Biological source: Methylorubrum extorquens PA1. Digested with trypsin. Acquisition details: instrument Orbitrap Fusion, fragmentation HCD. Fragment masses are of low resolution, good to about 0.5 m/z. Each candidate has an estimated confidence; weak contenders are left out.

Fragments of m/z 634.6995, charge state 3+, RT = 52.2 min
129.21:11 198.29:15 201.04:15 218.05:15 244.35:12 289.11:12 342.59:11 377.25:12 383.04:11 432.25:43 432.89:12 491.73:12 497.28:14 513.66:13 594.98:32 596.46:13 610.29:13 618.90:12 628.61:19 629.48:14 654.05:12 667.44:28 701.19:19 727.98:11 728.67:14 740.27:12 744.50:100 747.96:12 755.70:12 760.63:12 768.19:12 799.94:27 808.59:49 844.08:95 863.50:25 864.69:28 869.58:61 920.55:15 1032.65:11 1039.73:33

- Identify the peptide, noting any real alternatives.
  RPAVFLANLGPVAVHNAR
Confidence: very high
Other contenders: nothing close

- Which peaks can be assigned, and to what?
  497.28 y_4 | 596.46 y_5 | 667.44 y_6 | 863.50 y_8 | 432.25 y_8 2+ | 920.55 y_9 | 740.27 y_14 2+ | 869.58 b_8 | 491.73 b_9 2+ | 1039.73 b_10 | 654.05 b_13 2+ | 864.69 b_17 2+ | 129.21 a_1